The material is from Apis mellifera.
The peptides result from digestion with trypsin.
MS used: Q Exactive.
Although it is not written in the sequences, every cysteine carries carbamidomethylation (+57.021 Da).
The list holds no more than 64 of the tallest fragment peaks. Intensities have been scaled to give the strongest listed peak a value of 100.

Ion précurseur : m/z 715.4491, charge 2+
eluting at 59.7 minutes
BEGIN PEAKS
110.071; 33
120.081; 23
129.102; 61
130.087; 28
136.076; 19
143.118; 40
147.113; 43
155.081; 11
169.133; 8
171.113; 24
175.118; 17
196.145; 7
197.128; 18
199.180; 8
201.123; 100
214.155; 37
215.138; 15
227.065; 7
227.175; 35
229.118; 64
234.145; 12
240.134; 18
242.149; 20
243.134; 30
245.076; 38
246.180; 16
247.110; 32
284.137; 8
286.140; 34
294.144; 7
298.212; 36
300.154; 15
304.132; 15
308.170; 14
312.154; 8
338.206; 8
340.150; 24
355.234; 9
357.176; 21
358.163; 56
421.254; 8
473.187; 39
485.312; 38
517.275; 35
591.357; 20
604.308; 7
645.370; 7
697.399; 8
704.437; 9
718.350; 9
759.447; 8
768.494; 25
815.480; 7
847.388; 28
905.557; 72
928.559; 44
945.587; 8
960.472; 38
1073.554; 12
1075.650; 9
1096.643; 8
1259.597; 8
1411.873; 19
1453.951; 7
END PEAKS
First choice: QILGIHGLLPAAVK (near certain, 99%)
Modified residues: none
Theoretical neutral mass: 1428.8817 Da
Error: +1.4 ppm
Share of listed intensity explained: 34%
Backbone bonds with an ion: 7 of 13
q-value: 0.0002
From protein: Malic enzyme (LOC411813, A0A7M7R5R9)
Organism: Apis mellifera
Neutral mass: 1428.884 Da
Peak identities:
BEGIN PEAKS
110.071; 33 <imm. H>
120.081; 23 <unknown>
129.102; 61 <y1-H2O>
130.087; 28 <y1-NH3>
136.076; 19 <unknown>
143.118; 40 <unknown>
147.113; 43 <y1>
155.081; 11 <unknown>
169.133; 8 <unknown>
171.113; 24 <unknown>
175.118; 17 <unknown>
196.145; 7 <unknown>
197.128; 18 <unknown>
199.180; 8 <unknown>
201.123; 100 <unknown>
214.155; 37 <a2>
215.138; 15 <unknown>
227.065; 7 <unknown>
227.175; 35 <unknown>
229.118; 64 <unknown>
234.145; 12 <unknown>
240.134; 18 <internal-PAA>
242.149; 20 <b2>
243.134; 30 <unknown>
245.076; 38 <unknown>
246.180; 16 <y2>
247.110; 32 <unknown>
284.137; 8 <unknown>
286.140; 34 <unknown>
294.144; 7 <unknown>
298.212; 36 <unknown>
300.154; 15 <unknown>
304.132; 15 <unknown>
308.170; 14 <internal-GIH>
312.154; 8 <unknown>
338.206; 8 <b3-NH3>
340.150; 24 <unknown>
355.234; 9 <b3>
357.176; 21 <unknown>
358.163; 56 <unknown>
421.254; 8 <internal-LGIH>
473.187; 39 <unknown>
485.312; 38 <y5>
517.275; 35 <unknown>
591.357; 20 <unknown>
604.308; 7 <unknown>
645.370; 7 <b6-NH3>
697.399; 8 <unknown>
704.437; 9 <unknown>
718.350; 9 <unknown>
759.447; 8 <unknown>
768.494; 25 <y8>
815.480; 7 <b8-NH3>
847.388; 28 <unknown>
905.557; 72 <y9>
928.559; 44 <b9-NH3>
945.587; 8 <b9>
960.472; 38 <unknown>
1073.554; 12 <unknown>
1075.650; 9 <y11>
1096.643; 8 <b11-NH3>
1259.597; 8 <unknown>
1411.873; 19 <unknown>
1453.951; 7 <unknown>
END PEAKS
Likely also present: AVDALLENSPWSK/2 at m/z 715.37, with 171.11 b2, 234.15 y2, 286.14 b3, 357.18 b4, 517.28 y4, 604.31 y5, 718.35 y6, 847.39 y7, 960.47 y8, 1073.55 y9